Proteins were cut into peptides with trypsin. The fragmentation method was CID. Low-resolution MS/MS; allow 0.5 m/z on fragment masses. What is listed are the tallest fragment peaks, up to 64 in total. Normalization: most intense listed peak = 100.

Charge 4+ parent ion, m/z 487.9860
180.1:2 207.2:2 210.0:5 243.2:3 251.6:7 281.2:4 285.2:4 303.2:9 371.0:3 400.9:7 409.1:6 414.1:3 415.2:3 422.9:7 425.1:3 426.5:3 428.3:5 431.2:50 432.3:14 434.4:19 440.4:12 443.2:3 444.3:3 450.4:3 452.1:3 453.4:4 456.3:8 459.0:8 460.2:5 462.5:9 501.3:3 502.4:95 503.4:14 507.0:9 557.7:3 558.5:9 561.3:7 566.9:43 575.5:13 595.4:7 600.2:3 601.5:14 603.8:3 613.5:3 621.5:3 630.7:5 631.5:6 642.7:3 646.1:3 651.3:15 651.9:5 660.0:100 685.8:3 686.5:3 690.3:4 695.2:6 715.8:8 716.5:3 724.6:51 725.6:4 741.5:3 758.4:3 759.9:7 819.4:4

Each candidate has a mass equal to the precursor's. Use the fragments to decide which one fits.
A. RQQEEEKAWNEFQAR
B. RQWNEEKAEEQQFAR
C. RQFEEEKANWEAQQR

Best fit: C
b and y ions matched in the spectrum: 5 for A, 3 for B and 20 for C.

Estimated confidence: 0.99
Assignments: 303.2: y2, 431.2: y3, 440.4: b10+++, 502.4: y4, 503.4: y4 isotope, 507.0: b12+++ or y12+++, 561.3: b4, 566.9: b9++, 651.3: b10-H2O++ or b10-NH3++, 660.0: b10++, 690.3: b5, 724.6: b11++, 819.4: b6